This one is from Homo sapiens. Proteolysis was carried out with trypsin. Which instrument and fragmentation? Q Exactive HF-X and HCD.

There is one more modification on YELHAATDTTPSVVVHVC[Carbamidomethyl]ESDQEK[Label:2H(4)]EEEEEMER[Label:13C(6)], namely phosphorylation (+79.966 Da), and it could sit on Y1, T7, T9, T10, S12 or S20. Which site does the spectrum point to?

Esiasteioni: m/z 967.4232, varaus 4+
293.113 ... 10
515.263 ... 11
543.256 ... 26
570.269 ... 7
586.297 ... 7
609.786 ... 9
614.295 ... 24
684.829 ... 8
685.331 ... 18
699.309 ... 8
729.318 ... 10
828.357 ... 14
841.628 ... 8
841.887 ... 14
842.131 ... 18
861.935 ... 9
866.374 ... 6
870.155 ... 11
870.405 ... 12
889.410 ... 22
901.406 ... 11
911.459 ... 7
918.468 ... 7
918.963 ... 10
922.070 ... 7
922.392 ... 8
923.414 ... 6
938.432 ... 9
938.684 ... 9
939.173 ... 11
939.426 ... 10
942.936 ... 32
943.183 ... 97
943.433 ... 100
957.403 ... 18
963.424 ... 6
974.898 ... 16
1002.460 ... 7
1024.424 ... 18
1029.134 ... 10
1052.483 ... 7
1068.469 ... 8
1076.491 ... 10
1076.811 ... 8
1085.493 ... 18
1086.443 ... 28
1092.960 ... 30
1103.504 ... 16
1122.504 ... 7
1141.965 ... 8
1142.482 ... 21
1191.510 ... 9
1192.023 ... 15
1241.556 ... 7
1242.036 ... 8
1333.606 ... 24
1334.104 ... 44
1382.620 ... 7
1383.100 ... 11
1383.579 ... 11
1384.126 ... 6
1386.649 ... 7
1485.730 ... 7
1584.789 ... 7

When tested against y17^2 at 1141.965, b14 at 1485.730 and b15 at 1584.789, the placement at S20 holds and the placement at S12 does not. On the basis of b10 at 1103.504, y17^2 at 1141.965 and b15 at 1584.789, the site that fits is S20, not T10. Judged by b9 at 1002.460, b10 at 1103.504 and y17^2 at 1141.965, the fit is to S20 and not to T9. The modification is assigned to S20: YELHAATDTTPSVVVHVC[Carbamidomethyl]ES[Phospho]DQEK[Label:2H(4)]EEEEEMER[Label:13C(6)].

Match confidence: near certain
Fragment assignments: precursor-H3PO4^4 2nd isotope = 943.433, precursor-H3PO4^4 isotope = 943.183, y22-H3PO4^2 isotope = 1334.104, precursor-H3PO4^4 = 942.936, y17-H3PO4^2 = 1092.960, y8 = 1086.443, b4 = 543.256, y22-H3PO4^2 = 1333.606, b5 = 614.295, y18-H3PO4^2 = 1142.482, y7 = 957.403, y16-H3PO4^2 = 1024.424, b10-H2O = 1085.493, b6 = 685.331, b10 = 1103.504, y15-H3PO4^2 = 974.898, y19-H3PO4^2 = 1192.023, y6 = 828.357, b8 = 901.406, a4 = 515.263, b2 = 293.113, y11-H2O^2 = 729.318, y9^2 = 609.786, b13-H2O^2 = 684.829, y5 = 699.309, y17^2 = 1141.965, y4 = 570.269, b9 = 1002.460, b15 = 1584.789, b24-NH3^2 = 1382.620, b14 = 1485.730, b13 = 1386.649, y20-H3PO4^2 = 1241.556, y22^3 = 922.070, a5 = 586.297, y23-H3PO4^2 = 1384.126